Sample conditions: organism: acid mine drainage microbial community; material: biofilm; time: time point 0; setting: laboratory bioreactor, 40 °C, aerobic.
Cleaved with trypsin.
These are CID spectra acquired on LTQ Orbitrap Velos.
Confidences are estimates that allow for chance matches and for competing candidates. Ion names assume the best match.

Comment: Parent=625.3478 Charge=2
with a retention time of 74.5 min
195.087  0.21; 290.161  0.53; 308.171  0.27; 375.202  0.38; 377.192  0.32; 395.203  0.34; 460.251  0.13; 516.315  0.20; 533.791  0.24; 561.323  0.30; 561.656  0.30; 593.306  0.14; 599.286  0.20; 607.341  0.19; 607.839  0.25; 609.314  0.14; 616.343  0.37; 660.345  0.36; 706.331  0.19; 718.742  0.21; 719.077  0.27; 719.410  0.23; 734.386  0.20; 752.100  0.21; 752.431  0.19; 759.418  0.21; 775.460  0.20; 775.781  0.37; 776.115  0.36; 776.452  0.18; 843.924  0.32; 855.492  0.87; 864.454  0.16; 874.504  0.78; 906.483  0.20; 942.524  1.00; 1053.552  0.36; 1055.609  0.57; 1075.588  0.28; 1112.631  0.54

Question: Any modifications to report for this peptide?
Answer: Nope.

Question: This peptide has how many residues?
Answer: 11 residues in total.

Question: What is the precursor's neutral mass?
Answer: 1248.681 Da, calculated as (m/z − 1.00728) × 2.

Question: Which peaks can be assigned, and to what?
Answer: [(516.315, "y4"), (855.492, "y7"), (942.524, "y8"), (1055.609, "y9"), (1112.631, "y10"), (195.087, "b2"), (308.171, "b3"), (395.203, "b4"), (734.386, "b7"), (290.161, "b3-H2O"), (377.192, "b4-H2O"), (616.343, "parent-H2O^2+")]

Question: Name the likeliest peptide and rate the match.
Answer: HGLSPLEIIDR
Confidence in the match: 99%

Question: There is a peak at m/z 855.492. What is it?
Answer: At m/z 855.492 the ion is y7, which denotes the last 7 residues (PLEIIDR), charge 1+.

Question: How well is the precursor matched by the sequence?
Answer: The calculated m/z equals 625.3486; accordingly, the error equals -1.3 ppm.